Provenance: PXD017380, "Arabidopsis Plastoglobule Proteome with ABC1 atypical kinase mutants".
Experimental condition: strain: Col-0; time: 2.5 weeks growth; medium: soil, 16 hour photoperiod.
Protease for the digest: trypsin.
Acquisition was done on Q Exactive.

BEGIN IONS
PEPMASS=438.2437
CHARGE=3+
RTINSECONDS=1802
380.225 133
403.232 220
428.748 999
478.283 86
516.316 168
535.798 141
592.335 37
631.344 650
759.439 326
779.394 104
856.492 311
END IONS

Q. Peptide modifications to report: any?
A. No reportable modification.

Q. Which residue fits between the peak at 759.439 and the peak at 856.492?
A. A residue mass of 97.053, that of proline (P), matches the observed gap of 97.053.

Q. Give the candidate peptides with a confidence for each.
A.
1. ELDVPKDIVER, probability 99%

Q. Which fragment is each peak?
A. 380.225 (y6++) | 403.232 (y3) | 428.748 (y7++) | 478.283 (y8++) | 516.316 (y4) | 535.798 (y9++) | 592.335 (y10++) | 631.344 (y5) | 759.439 (y6) | 779.394 (b7-H2O) | 856.492 (y7)